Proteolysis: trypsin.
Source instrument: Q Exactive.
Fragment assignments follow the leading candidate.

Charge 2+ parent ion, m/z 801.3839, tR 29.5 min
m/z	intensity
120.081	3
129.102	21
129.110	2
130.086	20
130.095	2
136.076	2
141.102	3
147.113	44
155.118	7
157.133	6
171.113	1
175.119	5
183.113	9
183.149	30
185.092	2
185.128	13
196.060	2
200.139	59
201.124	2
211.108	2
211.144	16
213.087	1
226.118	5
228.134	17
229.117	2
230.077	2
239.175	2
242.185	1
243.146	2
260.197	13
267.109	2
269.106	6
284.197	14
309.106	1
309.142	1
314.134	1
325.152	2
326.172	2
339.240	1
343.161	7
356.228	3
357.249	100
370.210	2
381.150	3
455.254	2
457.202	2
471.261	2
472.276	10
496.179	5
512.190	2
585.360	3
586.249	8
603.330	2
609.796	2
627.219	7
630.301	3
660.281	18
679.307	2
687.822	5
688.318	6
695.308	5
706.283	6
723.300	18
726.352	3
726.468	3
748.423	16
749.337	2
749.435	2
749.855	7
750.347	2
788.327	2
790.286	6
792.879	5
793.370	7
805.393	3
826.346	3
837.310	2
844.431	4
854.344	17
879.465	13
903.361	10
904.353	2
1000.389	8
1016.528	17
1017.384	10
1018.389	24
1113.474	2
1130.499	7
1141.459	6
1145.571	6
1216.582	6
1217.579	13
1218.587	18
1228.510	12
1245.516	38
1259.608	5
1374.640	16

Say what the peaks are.
129.102 → y1-H2O
130.086 → y1-NH3
136.076 → immonium Y
147.113 → y1
183.149 → PI-CO internal
185.092 → DP-CO internal
200.139 → a2
201.124 → ID-CO internal
211.108 → b2-NH3
211.144 → PI internal
213.087 → DP internal
228.134 → b2
229.117 → ID internal
230.077 → DN internal
242.185 → y2-H2O
260.197 → y2
267.109 → EH internal
269.106 → HM internal
325.152 → b3-H2O
326.172 → LDP internal
339.240 → y3-H2O
343.161 → b3
357.249 → y3
381.150 → NEH internal
455.254 → y4-NH3
457.202 → b4
472.276 → y4
496.179 → DNEH internal
512.190 → NEHM internal
585.360 → y5
586.249 → b5
630.301 → y10²⁺
679.307 → y11-NH3²⁺
687.822 → y11²⁺
688.318 → y11²⁺ 13C
695.308 → a6
706.283 → b6-NH3
723.300 → b6
748.423 → y6
792.879 → prec-NH3²⁺
826.346 → a7
837.310 → b7-NH3
854.344 → b7
879.465 → y7
1000.389 → b8-NH3
1016.528 → y8
1113.474 → b9-NH3
1130.499 → b9
1145.571 → y9
1245.516 → b10
1259.608 → y10
1374.640 → y11

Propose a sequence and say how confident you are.
#1 NIDNEHMYLDPIK (99%)

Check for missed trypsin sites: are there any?
Missed cleavages: none.

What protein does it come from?
Inducible lysine decarboxylase (cadA, P0A1Z0, Salmonella typhimurium), residues 478 to 490 (shared; other genes: 12).

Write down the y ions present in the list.
y1, y2, y3, y4, y5, y6, y7, y8, y9, y10 and y11.

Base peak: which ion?
The peak at m/z 357.249 is assigned to y3, which represents the last 3 residues (PIK), charge 1+.